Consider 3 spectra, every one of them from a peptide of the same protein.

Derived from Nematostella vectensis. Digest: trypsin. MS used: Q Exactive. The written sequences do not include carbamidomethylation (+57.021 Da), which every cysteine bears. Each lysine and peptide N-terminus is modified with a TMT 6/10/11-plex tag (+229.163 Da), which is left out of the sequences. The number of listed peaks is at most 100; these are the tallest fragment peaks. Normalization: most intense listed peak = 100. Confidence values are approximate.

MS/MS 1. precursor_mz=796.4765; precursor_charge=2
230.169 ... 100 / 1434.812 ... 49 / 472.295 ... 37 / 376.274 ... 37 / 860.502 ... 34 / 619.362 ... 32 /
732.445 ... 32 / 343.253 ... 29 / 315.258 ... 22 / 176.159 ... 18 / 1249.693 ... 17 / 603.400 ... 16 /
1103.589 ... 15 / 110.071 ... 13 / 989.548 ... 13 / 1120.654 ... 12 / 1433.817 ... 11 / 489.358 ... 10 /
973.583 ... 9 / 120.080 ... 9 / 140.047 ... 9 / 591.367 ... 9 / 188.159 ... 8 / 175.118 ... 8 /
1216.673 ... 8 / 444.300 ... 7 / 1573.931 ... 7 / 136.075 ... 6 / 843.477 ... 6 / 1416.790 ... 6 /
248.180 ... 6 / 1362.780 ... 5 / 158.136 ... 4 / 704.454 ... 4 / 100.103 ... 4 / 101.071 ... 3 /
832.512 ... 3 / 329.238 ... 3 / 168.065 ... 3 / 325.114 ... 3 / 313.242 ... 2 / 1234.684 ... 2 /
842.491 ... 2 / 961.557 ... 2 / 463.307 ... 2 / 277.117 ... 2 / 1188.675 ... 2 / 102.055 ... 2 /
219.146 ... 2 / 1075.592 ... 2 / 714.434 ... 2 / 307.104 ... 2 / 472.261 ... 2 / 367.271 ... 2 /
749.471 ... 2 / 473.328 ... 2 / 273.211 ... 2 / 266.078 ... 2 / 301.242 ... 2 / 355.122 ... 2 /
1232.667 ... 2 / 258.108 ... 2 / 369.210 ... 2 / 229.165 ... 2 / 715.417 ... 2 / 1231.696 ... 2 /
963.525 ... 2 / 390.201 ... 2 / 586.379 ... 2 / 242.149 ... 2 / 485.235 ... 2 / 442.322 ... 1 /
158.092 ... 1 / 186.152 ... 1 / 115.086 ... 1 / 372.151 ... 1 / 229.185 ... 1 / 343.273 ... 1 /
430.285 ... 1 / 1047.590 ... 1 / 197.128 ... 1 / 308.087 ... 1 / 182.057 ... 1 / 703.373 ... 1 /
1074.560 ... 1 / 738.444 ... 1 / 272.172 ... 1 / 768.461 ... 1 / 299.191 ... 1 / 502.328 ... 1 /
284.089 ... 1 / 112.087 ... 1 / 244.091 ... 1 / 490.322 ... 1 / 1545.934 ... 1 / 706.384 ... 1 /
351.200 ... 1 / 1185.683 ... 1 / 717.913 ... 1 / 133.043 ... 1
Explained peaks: 376.274: y1, 489.358: y2, 603.400: y3, 973.583: y6, 1120.654: y7, 1249.693: y8, 343.253: b1, 472.295: b2, 619.362: b3, 732.445: b4, 860.502: b5, 989.548: b6, 1103.589: b7, 1216.673: b8, 586.379: y3-NH3, 715.417: y4-NH3, 1232.667: y8-NH3, 714.434: b4-H2O, 842.491: b5-H2O, 843.477: b5-NH3, 315.258: a1, 444.300: a2, 591.367: a3, 704.454: a4, 832.512: a5, 961.557: a6, 1075.592: a7, 1188.675: a8, 242.149: internal-IQ, 244.091: internal-EN, 258.108: internal-QE, 277.117: internal-EF, 372.151: internal-QEN, 390.201: internal-EFI, 485.235: internal-IQEN, 101.071: immonium Q, 102.055: immonium E, 120.080: immonium F, 230.169: cleaved tag
Best hit: IEFIQENLK (confident)

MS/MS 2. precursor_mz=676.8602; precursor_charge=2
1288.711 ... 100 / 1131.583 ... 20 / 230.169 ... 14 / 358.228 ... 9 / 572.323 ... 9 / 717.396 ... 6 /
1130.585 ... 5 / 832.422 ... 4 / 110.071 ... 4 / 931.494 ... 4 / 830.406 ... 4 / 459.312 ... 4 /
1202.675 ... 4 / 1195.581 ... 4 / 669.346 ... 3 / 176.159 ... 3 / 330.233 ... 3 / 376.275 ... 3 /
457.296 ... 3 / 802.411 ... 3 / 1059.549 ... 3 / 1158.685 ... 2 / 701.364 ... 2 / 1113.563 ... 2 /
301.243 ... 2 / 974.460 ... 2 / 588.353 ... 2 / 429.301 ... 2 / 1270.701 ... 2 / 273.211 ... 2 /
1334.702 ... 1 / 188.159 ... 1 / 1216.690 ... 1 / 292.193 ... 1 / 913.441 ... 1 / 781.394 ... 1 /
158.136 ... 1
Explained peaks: 376.275: y1, 781.394: y4, 358.228: b1, 457.296: b2, 572.323: b3, 701.364: b4, 830.406: b5, 459.312: y2-CH4SO, 588.353: y3-CH4SO, 717.396: y4-CH4SO, 832.422: y5-CH4SO, 931.494: y6-CH4SO, 913.441: b6-CH4SO, 330.233: a1, 429.301: a2, 802.411: a5, 230.169: cleaved tag
Best hit: QVDEEM(+15.99)K (confident)

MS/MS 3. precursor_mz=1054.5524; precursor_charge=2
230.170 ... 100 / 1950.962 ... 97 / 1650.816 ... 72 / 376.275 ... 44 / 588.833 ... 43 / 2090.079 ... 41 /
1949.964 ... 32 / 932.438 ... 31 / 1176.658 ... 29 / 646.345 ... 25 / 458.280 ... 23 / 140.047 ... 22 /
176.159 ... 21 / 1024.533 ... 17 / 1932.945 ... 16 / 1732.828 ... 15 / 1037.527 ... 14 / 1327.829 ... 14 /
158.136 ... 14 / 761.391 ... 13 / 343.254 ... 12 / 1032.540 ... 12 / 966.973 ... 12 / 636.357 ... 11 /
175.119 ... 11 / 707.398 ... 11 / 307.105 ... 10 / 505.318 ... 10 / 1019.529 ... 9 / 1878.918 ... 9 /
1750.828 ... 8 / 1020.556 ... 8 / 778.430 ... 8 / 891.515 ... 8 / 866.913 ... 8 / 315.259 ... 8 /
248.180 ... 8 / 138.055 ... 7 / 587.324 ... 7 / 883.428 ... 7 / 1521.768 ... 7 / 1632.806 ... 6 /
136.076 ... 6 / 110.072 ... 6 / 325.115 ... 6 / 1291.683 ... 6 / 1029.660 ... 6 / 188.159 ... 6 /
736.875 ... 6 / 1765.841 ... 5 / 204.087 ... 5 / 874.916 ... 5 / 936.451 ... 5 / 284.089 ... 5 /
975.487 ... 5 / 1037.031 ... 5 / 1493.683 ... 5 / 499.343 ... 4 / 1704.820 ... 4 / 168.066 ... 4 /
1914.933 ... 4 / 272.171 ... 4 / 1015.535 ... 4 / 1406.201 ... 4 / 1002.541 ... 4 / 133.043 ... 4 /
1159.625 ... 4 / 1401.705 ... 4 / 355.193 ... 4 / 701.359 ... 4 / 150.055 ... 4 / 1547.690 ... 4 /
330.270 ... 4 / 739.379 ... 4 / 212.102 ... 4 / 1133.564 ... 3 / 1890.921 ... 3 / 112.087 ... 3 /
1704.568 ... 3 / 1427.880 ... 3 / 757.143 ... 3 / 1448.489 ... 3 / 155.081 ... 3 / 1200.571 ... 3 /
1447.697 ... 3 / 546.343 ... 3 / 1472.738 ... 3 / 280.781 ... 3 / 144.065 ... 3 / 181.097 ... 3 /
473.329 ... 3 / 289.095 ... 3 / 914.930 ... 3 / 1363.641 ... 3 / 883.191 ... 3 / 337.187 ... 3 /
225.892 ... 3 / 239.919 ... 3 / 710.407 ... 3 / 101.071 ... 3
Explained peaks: 376.275: y1, 505.318: y2, 636.357: y3, 707.398: y4, 778.430: y5, 891.515: y6, 1020.556: y7, 1176.658: y8, 588.833: y8++, 1291.683: y9, 646.345: y9++, 1521.768: y11, 761.391: y11++, 1650.816: y12, 1765.841: y13, 883.428: y13++, 343.254: b1, 458.280: b2, 587.324: b3, 932.438: b6, 1401.705: b10, 701.359: b10++, 1472.738: b11, 736.875: b11++, 1732.828: b13, 866.913: b13++, 1002.541: y7-H2O, 1159.625: y8-NH3, 1632.806: y12-H2O, 874.916: y13-NH3++, 315.259: a1, 1704.820: a13, 112.087: immonium R-NH3, 230.170: cleaved tag
Best hit: IDETEDRELAAMEK (confident)

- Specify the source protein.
  Tropomyosin (NEMVEDRAFT_v1g210012, A7SC63).

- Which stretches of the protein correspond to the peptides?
  IDETEDRELAAMEK (21-34), IEFIQENLK (189-197), QVDEEMK (233-239).

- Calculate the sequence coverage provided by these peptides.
  They cover 11% of the protein, 30 of its 281 residues.